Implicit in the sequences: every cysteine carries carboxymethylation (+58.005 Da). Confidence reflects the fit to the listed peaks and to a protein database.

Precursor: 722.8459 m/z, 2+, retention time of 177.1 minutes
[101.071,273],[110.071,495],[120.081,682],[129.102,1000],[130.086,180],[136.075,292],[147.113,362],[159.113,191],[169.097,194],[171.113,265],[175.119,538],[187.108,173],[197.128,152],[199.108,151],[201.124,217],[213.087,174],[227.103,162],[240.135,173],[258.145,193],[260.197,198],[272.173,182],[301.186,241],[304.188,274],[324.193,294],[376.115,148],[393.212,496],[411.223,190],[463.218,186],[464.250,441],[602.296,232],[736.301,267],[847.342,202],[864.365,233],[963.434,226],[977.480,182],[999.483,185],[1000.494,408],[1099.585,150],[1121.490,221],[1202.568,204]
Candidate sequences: {"(pyro)-QIVSAVQYCHQK": "99%"}
Mods: cyclisation to pyroglutamate on the N-terminus
Precursor error: -3.0 ppm
Explained intensity: 57%
Backbone bonds with an ion: 6 of 11
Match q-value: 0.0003
Fragment assignments:
147.113	y1
736.301	y5
864.365	y6
963.434	y7
324.193	b3
411.223	b4
129.102	y1-H2O
130.086	y1-NH3
258.145	y2-NH3
847.342	y6-NH3
1202.568	y10-H2O
393.212	b4-H2O
464.250	b5-H2O
197.128	a2
159.113	internal VS-CO
169.097	internal VS-H2O
171.113	internal AV
187.108	internal VS
101.071	Q immonium
110.071	H immonium
136.075	Y immonium

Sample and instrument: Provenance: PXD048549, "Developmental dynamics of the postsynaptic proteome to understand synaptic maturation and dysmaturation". Species listed for the study: Callithrix jacchus and Mus musculus. Experimental condition: health: normal; time: adult; extract: postsynaptic density fraction. Proteolytic enzyme: trypsin. The fragmentation method was HCD, and the measurements were made on Q Exactive HF-X.